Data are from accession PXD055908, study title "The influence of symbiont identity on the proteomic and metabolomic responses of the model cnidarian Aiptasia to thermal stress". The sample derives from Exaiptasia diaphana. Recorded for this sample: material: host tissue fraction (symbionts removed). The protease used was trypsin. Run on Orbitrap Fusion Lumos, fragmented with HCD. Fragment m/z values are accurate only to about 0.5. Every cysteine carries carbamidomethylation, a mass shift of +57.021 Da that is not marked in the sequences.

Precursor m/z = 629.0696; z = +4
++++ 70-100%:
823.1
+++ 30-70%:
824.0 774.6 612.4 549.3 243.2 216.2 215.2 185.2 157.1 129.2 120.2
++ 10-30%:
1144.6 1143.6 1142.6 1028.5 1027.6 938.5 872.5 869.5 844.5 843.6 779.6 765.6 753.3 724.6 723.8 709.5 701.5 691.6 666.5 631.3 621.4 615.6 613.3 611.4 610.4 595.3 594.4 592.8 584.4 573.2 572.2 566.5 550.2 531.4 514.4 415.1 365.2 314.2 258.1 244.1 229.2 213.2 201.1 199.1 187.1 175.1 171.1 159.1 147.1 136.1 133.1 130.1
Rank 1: ALEEGISKPSFVIDSACVGYKDK, 0.90
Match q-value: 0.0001; From protein: Acyl-CoA synthetase short-chain family member 3, mitochondrial (A0A913WRD6); Species: Exaiptasia diaphana; Neutral mass: 2512.249 Da; Residues whose order the peaks leave open: A1-L2, E4-K8, P9-I13, S15-A16, G19-D22
Fragment matches:
ion	m/z
b16(2+)	823.1
a2	157.1
y1-H2O	129.2
b2	185.2
F immonium	120.2
y1	147.1
y7	869.5
y15(2+)	843.6
Y immonium	136.1
y5	610.4
y10	1142.6
y9(2+)	514.4
b3	314.2
y6	709.5
y9	1027.6